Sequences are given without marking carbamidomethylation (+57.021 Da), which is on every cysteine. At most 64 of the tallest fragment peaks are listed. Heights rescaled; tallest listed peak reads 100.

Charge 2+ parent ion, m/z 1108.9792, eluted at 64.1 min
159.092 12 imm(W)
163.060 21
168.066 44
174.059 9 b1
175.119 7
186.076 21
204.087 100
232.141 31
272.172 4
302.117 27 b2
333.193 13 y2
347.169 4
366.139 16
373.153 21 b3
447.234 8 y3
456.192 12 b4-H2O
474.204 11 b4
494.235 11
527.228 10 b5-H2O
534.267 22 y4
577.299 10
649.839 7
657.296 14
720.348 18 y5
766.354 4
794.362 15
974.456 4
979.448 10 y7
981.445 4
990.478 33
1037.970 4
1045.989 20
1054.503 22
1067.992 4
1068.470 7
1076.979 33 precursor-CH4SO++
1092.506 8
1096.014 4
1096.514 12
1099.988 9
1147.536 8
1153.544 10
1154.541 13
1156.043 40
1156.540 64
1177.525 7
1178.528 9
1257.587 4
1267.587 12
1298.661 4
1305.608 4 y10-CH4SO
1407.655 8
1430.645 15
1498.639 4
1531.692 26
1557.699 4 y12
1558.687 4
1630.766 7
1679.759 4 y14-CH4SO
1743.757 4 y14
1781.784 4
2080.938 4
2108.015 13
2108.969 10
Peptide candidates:
  (ac)-MQATADSTKM(ox)DCVWSNWK (0.99)
Modifications: acetylation on the N-terminus and oxidation on M10
Molecular formula: C93H141N25O32S3
Mass error: +4.6 ppm
Bonds covered: 10 of 17
Measured neutral mass: 2215.944 Da

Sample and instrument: Species in the dataset: Homo sapiens and Mus musculus. Sample conditions: strain: hiPSC-derived induced neurons; material: induced neurons; time: 3 weeks; extract: postsynaptic density fraction. The digestion used trypsin. Instrument: Q Exactive (fragmentation by HCD).